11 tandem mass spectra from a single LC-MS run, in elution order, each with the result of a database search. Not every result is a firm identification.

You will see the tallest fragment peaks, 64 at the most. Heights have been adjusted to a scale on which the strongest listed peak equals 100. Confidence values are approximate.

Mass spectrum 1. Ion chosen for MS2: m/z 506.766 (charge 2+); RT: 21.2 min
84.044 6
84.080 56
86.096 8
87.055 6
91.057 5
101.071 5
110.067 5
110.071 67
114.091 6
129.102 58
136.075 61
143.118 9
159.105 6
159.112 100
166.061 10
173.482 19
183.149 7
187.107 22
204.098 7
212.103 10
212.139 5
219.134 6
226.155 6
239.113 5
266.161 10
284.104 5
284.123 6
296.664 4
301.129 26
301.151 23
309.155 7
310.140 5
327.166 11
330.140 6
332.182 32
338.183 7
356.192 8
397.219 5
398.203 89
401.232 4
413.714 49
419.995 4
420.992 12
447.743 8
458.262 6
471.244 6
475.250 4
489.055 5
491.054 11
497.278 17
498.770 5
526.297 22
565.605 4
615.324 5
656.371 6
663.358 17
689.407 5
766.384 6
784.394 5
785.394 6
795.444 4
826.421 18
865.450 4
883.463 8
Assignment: SVYHKPPNA
Confidence: very high, 98%
Matched intensity: 65%
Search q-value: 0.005
Order taken from the database: S1-V2, N8-A9
Labelled peaks:
204.098: y2
301.151: y3
398.203: y4
526.297: y5
663.358: y6
332.182: y6++
826.421: y7
413.714: y7++
187.107: b2
615.324: b5
284.123: y3-NH3
159.112: a2
212.103: int PN
226.155: int KP
266.161: int HK
301.129: int YH
309.155: int PPN
84.080: K-NH3 immonium
87.055: N immonium
110.071: H immonium
136.075: Y immonium
Likely interfering peptide: KVNSQVHTV, charge 2, m/z 506.28; its peaks: y2 219.134, y3 356.192, b6 656.371, y7 784.394, y8 883.463

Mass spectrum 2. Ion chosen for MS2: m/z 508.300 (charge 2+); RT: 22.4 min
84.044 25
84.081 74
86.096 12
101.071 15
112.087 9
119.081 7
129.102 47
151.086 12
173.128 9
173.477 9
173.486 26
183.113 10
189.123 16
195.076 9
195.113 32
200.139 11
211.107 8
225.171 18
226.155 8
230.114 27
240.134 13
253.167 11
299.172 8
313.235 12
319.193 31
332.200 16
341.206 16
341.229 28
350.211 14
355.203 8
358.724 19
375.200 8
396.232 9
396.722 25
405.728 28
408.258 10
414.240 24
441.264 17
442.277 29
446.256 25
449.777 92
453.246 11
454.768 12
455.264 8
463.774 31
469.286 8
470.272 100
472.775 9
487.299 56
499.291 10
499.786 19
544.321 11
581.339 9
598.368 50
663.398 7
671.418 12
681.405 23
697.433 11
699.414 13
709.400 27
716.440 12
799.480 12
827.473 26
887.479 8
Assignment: RLAEKTQVA
Confidence: very high, 98%
Matched intensity: 50%
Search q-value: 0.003
Order taken from the database: R1-A3
Labelled peaks:
189.123: y2
341.229: b3
470.272: b4
598.368: b5
699.414: b6
350.211: b6++
827.473: b7
414.240: b7++
463.774: b8++
299.172: y3-H2O
253.167: b2-NH3
453.246: b4-NH3
581.339: b5-NH3
681.405: b6-H2O
341.206: b6-H2O++
405.728: b7-NH3++
454.768: b8-H2O++
455.264: b8-NH3++
313.235: a3
442.277: a4
671.418: a6
799.480: a7
499.291: precursor-H2O++
499.786: precursor-NH3++
84.044: E-H2O immonium
84.081: K-NH3 immonium
86.096: L/I immonium
101.071: Q immonium
112.087: R-NH3 immonium

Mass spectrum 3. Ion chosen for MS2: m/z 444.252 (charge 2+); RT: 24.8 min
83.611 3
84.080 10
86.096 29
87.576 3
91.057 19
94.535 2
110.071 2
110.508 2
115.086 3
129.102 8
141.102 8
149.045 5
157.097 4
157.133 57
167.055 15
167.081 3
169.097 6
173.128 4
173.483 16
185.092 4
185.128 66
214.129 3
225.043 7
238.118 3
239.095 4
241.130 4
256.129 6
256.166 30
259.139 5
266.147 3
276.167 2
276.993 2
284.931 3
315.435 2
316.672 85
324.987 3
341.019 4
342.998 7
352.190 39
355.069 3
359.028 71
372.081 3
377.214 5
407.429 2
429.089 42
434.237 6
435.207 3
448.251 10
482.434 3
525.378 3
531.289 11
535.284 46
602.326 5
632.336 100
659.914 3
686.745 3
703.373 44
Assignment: ALAPSATRT
Confidence: very high, 98%
Matched intensity: 65%
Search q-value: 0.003
Order taken from the database: A1-L2, R8-T9
Labelled peaks:
276.167: y2
377.214: y3
448.251: y4
535.284: y5
632.336: y6
316.672: y6++
703.373: y7
352.190: y7++
185.128: b2
256.166: b3
259.139: y2-NH3
157.133: a2
141.102: int AP-CO
157.097: int PS-CO
167.081: int PS-H2O
169.097: int AP
185.092: int PS
238.118: int APS-H2O
256.129: int APS
86.096: L/I immonium

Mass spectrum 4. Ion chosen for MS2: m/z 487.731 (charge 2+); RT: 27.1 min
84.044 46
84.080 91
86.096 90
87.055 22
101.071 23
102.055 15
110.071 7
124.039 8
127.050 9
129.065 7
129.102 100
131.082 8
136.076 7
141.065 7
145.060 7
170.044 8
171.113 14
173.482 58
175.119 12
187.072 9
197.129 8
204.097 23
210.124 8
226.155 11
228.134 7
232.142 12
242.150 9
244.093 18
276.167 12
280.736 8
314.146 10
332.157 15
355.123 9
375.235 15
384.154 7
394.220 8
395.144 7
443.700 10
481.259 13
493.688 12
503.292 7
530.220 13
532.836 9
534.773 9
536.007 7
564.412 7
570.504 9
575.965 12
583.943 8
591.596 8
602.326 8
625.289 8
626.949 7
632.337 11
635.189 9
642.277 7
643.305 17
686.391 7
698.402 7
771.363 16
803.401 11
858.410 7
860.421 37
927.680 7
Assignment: no peptide assigned

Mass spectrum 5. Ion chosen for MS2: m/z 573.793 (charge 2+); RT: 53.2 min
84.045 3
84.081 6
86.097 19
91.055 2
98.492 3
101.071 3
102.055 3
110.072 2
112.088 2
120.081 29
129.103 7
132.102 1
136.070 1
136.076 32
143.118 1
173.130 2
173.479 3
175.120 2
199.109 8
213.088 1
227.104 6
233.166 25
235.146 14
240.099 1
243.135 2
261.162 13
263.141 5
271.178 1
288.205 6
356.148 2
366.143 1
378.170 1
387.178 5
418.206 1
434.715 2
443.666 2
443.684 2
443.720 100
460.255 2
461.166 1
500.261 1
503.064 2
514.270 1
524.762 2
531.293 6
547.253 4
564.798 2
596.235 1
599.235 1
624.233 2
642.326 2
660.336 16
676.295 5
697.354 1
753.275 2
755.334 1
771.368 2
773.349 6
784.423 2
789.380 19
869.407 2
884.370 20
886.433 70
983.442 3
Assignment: FLPEEQDRL
Confidence: very high, 99%
Matched intensity: 69%
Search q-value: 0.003
Order taken from the database: Q6-D7
Labelled peaks:
132.102: y1
288.205: y2
531.293: y4
660.336: y5
789.380: y6
886.433: y7
443.720: y7++
500.261: y8++
261.162: b2
271.178: y2-NH3
514.270: y4-NH3
642.326: y5-H2O
771.368: y6-H2O
869.407: y7-NH3
434.715: y7-H2O++
233.166: a2
199.109: int PE-CO
227.104: int PE
356.148: int PEE
599.235: int PEEQD
755.334: int PEEQDR
84.045: E-H2O immonium
86.097: L/I immonium
101.071: Q immonium
102.055: E immonium
112.088: R-NH3 immonium
120.081: F immonium

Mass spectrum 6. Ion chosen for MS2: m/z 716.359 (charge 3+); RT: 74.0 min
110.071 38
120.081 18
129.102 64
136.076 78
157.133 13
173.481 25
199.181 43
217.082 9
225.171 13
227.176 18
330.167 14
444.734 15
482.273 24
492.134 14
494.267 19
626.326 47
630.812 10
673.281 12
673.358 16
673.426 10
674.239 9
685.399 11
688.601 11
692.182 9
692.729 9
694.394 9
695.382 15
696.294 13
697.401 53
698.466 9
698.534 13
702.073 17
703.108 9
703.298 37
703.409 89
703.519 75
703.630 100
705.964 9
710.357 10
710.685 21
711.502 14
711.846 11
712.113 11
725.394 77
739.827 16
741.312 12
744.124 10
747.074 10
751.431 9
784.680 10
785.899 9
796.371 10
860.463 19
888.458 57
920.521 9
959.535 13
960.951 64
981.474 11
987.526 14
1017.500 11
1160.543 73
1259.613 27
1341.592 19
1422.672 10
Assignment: no reliable match

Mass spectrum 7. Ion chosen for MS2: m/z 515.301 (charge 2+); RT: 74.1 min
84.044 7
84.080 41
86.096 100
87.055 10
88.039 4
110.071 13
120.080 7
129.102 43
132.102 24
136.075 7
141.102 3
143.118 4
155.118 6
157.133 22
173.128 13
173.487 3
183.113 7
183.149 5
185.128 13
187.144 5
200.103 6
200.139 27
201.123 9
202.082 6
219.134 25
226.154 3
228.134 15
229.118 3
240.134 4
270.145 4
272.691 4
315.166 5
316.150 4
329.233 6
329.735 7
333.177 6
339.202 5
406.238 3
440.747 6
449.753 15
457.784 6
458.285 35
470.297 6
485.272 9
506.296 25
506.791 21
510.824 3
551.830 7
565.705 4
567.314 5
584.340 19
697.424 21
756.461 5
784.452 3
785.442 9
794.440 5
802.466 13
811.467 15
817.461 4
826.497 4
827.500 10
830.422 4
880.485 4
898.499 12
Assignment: NLKEVLNSI
Confidence: very high, 98%
Matched intensity: 64%
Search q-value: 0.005
Order taken from the database: N1-L2, K3-E4
Labelled peaks:
132.102: y1
219.134: y2
333.177: y3
802.466: y7
228.134: b2
485.272: b4
584.340: b5
697.424: b6
811.467: b7
406.238: b7++
898.499: b8
449.753: b8++
201.123: y2-H2O
315.166: y3-H2O
316.150: y3-NH3
784.452: y7-H2O
785.442: y7-NH3
339.202: b3-NH3
567.314: b5-NH3
794.440: b7-NH3
880.485: b8-H2O
440.747: b8-H2O++
87.055: a1
200.139: a2
506.296: precursor-H2O++
506.791: precursor-NH3++
202.082: int NS
229.118: int EV
470.297: int LKEV
84.044: E-H2O immonium
84.080: K-NH3 immonium
86.096: L/I immonium

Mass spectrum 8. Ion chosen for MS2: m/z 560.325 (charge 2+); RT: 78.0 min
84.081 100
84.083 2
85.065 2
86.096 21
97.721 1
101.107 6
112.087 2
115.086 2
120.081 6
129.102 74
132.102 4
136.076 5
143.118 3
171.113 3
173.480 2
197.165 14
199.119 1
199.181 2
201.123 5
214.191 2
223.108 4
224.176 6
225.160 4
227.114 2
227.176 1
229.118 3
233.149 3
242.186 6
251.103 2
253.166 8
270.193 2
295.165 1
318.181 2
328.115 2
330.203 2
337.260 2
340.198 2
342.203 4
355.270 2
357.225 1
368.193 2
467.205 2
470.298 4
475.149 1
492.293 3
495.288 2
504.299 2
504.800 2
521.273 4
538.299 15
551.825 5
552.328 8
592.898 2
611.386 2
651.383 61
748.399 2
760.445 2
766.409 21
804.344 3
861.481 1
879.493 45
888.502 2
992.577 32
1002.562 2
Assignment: unassigned

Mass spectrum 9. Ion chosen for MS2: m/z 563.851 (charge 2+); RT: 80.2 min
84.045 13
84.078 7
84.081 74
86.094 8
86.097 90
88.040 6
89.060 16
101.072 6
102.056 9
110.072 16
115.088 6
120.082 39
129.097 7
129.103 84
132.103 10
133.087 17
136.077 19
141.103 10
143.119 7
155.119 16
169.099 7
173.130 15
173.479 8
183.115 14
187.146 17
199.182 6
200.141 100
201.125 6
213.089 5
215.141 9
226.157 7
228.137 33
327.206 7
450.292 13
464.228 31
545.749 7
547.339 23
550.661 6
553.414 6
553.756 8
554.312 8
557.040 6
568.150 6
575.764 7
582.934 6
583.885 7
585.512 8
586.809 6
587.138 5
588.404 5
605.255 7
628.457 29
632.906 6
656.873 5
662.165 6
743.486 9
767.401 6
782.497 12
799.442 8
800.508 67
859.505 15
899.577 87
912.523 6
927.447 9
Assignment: NIVGDLLRKV
Confidence: high, 90%
Matched intensity: 47%
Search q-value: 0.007
Order taken from the database: N1-I2, L6-V10
Labelled peaks:
628.457: y5
743.486: y6
800.508: y7
899.577: y8
450.292: y8++
228.137: b2
327.206: b3
782.497: y7-H2O
200.141: a2
84.081: K-NH3 immonium
86.097: L/I immonium
88.040: D immonium

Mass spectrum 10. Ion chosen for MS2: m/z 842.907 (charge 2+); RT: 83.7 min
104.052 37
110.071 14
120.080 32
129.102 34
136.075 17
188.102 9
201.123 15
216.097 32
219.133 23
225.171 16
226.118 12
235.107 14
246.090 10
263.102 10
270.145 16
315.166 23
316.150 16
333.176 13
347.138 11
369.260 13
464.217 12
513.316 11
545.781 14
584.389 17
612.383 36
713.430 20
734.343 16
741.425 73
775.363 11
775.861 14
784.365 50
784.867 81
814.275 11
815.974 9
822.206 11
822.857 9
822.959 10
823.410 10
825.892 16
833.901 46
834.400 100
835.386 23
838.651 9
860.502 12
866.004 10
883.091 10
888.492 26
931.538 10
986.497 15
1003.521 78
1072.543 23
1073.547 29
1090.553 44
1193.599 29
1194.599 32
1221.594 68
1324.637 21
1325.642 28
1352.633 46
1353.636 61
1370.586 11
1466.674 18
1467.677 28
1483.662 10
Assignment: no peptide assigned

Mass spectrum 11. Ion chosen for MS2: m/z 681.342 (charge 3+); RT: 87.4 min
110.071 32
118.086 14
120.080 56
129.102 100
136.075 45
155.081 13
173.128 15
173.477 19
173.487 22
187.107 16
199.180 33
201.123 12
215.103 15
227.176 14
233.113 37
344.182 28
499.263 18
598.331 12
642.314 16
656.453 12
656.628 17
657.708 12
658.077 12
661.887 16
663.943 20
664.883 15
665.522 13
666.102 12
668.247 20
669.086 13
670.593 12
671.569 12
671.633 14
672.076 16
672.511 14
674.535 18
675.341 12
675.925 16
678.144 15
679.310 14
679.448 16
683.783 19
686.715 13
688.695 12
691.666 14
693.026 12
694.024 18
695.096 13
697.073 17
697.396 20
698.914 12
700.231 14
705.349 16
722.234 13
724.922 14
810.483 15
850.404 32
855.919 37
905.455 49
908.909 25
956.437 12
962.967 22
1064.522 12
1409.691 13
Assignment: unidentified

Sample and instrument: The specimen is from Homo sapiens. Experimental condition: run type: fraction series; strain: SK-N-MC expressing HLA-A*02:01; material: cells; health: Ewing sarcoma; treatment: interferon gamma; dose: 100 IU/mL; time: 24 h; extract: HLA class I peptides (bb7.2 immunoprecipitation); fraction: 8. The experiment did not involve protease digestion of the sample. Measured on Orbitrap Fusion (HCD).